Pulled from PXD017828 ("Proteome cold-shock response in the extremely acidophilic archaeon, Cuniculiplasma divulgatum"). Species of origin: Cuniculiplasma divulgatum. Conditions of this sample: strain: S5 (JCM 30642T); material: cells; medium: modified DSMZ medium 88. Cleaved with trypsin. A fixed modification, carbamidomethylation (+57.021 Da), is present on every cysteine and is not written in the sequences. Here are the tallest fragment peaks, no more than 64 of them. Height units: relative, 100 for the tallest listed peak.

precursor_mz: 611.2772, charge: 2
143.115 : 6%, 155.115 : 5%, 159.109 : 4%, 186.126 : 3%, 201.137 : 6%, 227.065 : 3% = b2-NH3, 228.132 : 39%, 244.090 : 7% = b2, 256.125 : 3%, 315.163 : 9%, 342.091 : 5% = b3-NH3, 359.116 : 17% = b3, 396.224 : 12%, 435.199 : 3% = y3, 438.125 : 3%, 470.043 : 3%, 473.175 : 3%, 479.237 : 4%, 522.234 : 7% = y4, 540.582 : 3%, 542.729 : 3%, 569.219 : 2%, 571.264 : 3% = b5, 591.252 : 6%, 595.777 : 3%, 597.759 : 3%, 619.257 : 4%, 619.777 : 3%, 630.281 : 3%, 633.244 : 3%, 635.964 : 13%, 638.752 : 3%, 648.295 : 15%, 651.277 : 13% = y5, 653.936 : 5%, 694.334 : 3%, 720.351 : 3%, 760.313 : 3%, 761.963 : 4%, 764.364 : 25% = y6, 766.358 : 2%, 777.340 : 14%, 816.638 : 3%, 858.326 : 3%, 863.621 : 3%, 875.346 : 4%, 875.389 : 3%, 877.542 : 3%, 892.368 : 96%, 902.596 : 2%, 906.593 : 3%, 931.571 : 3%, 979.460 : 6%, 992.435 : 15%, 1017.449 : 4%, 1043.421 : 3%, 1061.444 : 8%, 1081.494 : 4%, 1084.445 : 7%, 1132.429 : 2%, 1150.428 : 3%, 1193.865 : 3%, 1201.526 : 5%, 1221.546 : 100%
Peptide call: DQDVIESCQK
Estimated confidence: 90%
Other possibilities: none found
PTMs: only the fixed ones | Chemical formula: C48H80N14O21S | Intensity explained: 15% | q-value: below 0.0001 | Organism: Cuniculiplasma divulgatum | Residues the ladder does not order: D1-Q2, C8-K10